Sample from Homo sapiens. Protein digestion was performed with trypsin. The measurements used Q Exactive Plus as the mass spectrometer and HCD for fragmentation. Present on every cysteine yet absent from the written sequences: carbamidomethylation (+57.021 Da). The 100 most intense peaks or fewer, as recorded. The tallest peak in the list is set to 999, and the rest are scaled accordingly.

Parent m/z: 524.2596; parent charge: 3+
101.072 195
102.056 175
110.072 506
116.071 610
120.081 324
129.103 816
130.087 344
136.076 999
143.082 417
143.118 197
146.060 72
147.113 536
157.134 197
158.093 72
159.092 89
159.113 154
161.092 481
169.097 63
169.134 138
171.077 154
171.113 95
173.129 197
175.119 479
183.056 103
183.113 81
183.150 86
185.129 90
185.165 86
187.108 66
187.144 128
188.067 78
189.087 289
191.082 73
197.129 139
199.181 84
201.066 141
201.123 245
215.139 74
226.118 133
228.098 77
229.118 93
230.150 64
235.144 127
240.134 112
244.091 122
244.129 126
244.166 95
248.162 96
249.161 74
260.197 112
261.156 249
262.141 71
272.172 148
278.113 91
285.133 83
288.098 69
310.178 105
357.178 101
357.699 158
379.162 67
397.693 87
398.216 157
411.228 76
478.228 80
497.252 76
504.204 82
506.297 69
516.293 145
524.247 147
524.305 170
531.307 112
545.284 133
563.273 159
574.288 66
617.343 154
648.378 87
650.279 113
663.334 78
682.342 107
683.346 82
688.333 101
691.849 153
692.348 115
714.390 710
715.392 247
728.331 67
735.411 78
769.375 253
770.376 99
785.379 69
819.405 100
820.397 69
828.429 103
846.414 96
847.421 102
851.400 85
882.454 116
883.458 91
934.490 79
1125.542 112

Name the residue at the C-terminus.
Residue: lysine (K).

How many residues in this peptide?
It has 14 residues.

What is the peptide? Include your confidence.
STGSIDQLSHFHNK (confidence 99%)

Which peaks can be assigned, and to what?
* 129.103 = y1-H2O
* 147.113 = y1
* 110.072 = imm(H)
* 161.092 = a2
* 130.087 = y1-NH3
* 120.081 = imm(F)
* 189.087 = b2
* 769.375 = y6
* 261.156 = y2
* 101.072 = imm(Q)
* 563.273 = y9++
* 398.216 = y3
* 171.077 = b2-H2O
* 691.849 = y12++
* 545.284 = y4
* 244.129 = y2-NH3
* 882.454 = y7
* 692.348 = y12++ iso1
* 1125.542 = y9
* 682.342 = y5
* 357.178 = int. IDQ
* 770.376 = y6 iso1
* 883.458 = y7 iso1
* 683.346 = y5 iso1
* 663.334 = y11++
* 228.098 = b3-H2O
* 497.252 = y8-NH3++

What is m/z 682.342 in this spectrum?
That peak, m/z 682.342, is y5: the last 5 residues (HFHNK), charge 1+.

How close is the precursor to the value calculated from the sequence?
Calculated m/z: 524.2585; error: +2.2 ppm.

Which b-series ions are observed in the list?
b2.

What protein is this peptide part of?
Protein Shroom3 (SHROOM3, Q8TF72), residues 242 to 255.